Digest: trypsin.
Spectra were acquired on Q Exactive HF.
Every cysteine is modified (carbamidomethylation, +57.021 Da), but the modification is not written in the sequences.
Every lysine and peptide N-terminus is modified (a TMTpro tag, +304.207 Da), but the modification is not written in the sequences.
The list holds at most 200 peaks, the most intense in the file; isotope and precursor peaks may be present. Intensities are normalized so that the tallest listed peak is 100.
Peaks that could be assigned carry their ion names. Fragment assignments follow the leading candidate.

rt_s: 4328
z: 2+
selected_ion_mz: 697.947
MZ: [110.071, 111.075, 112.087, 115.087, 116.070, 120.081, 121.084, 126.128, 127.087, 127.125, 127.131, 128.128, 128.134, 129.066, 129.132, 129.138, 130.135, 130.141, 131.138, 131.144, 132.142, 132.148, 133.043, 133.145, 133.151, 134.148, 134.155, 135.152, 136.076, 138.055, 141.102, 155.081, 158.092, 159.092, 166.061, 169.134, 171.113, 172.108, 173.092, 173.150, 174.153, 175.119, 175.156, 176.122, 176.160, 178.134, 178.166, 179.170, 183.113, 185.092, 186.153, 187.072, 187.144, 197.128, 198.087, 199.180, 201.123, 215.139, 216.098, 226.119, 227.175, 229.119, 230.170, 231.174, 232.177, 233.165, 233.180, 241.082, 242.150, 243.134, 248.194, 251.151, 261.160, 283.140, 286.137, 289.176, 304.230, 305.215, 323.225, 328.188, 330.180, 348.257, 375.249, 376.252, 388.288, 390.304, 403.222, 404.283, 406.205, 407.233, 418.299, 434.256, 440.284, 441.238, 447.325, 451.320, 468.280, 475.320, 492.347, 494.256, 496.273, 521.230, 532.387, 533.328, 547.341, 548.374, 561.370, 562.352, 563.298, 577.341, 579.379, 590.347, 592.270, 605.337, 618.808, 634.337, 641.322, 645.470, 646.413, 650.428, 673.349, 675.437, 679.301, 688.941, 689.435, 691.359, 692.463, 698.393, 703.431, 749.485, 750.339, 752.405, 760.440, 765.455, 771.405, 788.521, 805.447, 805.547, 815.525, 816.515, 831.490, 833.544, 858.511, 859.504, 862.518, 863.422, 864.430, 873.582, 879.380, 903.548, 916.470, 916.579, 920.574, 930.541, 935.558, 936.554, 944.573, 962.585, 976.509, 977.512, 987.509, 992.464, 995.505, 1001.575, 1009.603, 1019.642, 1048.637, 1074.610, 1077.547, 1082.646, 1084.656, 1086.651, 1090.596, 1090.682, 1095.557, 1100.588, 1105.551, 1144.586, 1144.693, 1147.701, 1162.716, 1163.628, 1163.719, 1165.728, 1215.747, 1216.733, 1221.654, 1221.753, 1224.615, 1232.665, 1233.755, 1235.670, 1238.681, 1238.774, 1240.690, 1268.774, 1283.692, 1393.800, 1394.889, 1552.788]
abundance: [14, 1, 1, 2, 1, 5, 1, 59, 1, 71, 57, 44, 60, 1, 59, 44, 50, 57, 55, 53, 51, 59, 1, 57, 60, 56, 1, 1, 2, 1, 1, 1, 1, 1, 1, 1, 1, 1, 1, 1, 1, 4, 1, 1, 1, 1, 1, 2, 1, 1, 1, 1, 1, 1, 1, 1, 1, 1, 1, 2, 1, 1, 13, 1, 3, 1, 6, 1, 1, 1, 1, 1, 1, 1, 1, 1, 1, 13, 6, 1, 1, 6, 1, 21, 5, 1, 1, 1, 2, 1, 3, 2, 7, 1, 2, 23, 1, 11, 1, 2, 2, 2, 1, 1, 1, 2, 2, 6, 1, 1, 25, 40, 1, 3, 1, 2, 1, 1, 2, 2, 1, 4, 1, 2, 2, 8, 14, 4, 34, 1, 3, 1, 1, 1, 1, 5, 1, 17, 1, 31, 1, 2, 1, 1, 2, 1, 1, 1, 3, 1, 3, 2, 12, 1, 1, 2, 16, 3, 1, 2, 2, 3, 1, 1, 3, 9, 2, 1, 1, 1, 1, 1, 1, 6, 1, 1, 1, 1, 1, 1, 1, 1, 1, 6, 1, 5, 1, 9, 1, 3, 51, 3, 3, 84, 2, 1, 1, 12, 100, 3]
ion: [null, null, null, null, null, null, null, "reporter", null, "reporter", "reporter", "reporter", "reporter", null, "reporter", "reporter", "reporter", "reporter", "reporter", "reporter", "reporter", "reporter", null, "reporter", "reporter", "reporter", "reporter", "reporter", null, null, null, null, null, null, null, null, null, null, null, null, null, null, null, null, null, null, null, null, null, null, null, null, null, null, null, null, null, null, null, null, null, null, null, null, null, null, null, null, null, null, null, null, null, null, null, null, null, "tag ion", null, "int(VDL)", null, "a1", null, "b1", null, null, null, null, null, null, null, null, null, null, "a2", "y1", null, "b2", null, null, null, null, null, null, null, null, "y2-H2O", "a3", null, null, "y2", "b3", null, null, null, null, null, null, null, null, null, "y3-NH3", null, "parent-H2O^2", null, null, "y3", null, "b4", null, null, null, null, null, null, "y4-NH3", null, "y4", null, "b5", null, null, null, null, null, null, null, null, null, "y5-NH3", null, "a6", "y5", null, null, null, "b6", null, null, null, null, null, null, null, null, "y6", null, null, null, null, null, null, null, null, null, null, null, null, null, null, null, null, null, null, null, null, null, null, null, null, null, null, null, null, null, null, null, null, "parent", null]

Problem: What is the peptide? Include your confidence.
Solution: AVDLIQK
Match confidence: confident

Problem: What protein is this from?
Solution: Flap endonuclease 1 (Fen1, Q5XIP6), residues 246 to 252; it is shared, with other genes numbering 3.

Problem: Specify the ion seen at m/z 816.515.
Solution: At m/z 816.515 the ion is b5, which denotes the first 5 residues (AVDLI), charge 1+.

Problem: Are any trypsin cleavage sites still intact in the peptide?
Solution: It has none.